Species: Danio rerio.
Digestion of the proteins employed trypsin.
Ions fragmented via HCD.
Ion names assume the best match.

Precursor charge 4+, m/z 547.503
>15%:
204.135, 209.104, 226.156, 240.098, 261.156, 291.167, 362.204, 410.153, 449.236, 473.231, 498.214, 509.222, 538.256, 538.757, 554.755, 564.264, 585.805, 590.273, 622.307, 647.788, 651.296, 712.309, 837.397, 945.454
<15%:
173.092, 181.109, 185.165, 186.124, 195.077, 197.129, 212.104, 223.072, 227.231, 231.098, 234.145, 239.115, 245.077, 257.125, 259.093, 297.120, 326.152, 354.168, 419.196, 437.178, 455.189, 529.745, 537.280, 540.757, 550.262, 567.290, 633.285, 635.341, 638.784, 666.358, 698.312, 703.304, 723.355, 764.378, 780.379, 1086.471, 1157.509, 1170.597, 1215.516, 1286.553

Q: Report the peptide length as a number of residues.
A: Length: 20 residues.

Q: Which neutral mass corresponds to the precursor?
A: Result 2185.983 Da; calc: (m/z − 1.00728) × 4.

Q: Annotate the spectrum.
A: 204.14 = y2, 291.17 = y3, 362.20 = y4, 449.24 = y5, 564.26 = y6, 651.30 = y7, 326.15 = y7 2+, 764.38 = y8, 209.10 = b2, 498.21 = b8 2+, 554.76 = b9 2+, 590.27 = b10 2+, 647.79 = b11 2+, 712.31 = b12 2+, 186.12 = y2-H2O, 173.09 = y4-NH3 2+, 633.29 = y7-H2O, 638.78 = b11-H2O 2+, 703.30 = b12-H2O 2+, 181.11 = a2, 245.08 = int. DE

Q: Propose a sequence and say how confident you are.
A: HAEQERDELADEISN(+0.98)SASGK, very strong, 99%

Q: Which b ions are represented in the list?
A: b2, b8, b9, b10, b11 and b12.